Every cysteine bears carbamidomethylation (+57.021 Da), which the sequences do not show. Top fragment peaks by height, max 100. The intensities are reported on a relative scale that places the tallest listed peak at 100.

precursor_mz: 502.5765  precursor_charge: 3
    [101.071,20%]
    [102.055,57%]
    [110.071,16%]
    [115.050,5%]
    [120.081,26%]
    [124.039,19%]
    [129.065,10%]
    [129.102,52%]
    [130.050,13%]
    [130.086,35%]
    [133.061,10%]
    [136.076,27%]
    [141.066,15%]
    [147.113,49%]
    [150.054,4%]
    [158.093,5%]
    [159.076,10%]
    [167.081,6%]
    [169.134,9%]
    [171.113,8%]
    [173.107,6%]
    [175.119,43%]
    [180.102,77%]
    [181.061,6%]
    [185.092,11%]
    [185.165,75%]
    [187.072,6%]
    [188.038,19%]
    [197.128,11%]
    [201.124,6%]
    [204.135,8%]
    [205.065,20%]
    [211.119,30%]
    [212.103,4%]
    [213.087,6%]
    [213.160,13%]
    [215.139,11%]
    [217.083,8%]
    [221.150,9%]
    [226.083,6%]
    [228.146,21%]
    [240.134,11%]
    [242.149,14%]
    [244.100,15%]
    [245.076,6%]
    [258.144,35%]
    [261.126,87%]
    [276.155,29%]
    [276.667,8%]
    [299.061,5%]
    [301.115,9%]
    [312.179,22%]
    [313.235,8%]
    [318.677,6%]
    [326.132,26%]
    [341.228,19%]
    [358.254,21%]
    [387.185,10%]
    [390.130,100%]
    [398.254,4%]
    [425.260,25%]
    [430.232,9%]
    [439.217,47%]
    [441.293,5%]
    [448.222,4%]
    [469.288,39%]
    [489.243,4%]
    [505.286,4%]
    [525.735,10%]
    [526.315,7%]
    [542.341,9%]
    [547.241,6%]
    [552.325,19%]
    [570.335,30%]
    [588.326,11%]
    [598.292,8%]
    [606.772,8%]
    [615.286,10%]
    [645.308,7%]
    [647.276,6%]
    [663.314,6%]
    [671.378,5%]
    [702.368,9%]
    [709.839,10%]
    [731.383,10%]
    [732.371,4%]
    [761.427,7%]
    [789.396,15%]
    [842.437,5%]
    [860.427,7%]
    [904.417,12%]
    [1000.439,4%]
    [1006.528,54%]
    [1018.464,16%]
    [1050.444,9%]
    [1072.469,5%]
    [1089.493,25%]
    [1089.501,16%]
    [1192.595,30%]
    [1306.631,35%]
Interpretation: VLGM(ox)ANDSNYLHR - near certain
PTMs: oxidation on M4
Error: -1.1 ppm
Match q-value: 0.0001
Organism: Danio rerio
Neutral mass: 1504.708 Da
Order not fixed by the main ion series: V1-L2, G3-M4
Annotation:
175.119,y(1)+
312.179,y(2)+
425.260,y(3)+
588.326,y(4)+
702.368,y(5)+
789.396,y(6)+
904.417,y(7)+
1018.464,y(8)+
1089.501,y(9)+
647.276,y(11)++
213.160,b(2)+
158.093,y(1)-NH3+
1000.439,y(8)-H2O+
1072.469,y(9)-NH3+
615.286,y(11)-CH4SO++
185.165,a(2)+
110.071,immonium H
136.076,immonium Y

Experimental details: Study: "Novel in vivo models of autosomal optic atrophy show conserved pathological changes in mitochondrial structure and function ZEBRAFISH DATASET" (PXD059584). The specimen is from Danio rerio. Proteins were subjected to digestion with trypsin. Instrument | Q Exactive. Processing: isotope clusters collapsed and converted to charge 1; other peaks left as measured.